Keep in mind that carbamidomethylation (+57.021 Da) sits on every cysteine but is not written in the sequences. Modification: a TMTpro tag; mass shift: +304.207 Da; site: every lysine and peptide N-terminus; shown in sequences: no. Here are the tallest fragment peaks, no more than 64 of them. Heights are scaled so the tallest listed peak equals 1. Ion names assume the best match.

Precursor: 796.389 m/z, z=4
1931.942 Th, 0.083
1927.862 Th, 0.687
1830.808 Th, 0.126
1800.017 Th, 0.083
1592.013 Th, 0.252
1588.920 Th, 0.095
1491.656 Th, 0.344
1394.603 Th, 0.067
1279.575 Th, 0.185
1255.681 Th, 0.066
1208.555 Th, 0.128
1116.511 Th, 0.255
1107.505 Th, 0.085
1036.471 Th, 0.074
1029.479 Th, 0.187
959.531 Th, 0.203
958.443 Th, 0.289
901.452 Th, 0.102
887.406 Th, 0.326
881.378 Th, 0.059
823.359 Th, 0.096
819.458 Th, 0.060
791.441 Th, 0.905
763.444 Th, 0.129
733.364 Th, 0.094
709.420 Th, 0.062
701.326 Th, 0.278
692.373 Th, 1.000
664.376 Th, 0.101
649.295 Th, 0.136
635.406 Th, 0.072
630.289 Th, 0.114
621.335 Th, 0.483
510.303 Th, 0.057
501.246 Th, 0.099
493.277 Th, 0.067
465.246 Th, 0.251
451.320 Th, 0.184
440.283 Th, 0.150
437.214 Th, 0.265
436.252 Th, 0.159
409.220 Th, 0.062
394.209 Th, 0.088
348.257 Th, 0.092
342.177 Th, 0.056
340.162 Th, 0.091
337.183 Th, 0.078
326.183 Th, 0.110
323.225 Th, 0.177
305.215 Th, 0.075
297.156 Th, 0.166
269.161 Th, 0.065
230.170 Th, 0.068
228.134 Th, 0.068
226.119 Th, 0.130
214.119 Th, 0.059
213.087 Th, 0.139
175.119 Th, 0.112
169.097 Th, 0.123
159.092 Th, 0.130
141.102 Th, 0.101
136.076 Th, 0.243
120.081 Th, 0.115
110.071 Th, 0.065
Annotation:
136.076 → immonium Y
141.102 → internal-PA-CO
159.092 → immonium W
169.097 → internal-PA
175.119 → y1
213.087 → internal-PD
226.119 → internal-QP
297.156 → internal-APAG
305.215 → intact tag
340.162 → internal-PGGQ
394.209 → internal-PAPAG
436.252 → b1
437.214 → internal-PPGGQ
465.246 → internal-PAPAGA
493.277 → b2
501.246 → y3
621.335 → b3
630.289 → y4
664.376 → a4
692.373 → b4
701.326 → y5
763.444 → a5
791.441 → b5
887.406 → y6
958.443 → y7
959.531 → b7
1029.479 → y8
1116.511 → y9
1255.681 → b11
1279.575 → y10
1394.603 → y11
1491.656 → y12
1830.808 → y16
1927.862 → y17
Putative peptide: MGQAVPAPAGAPPGGQPDYSAAWAEYYR (prob. 0.99)
Modified residues: only the fixed ones | Chemical formula: C138[13C]7H209N35[15N]2O42S | Precursor neutral mass: 3181.527 Da | Order taken from the database: P6-A7, P8-A11, P13-Q16

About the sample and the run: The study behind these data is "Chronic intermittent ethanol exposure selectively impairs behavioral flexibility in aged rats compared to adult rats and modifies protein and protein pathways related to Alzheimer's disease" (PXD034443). The material is from Rattus norvegicus. Recorded for this sample: material: hippocampus; time: aged (70 weeks old at start); tmt mix: ethanol gavage and water gavage rats; fraction: 24. Protein digestion was performed with trypsin. Note that the instrument was Q Exactive HF.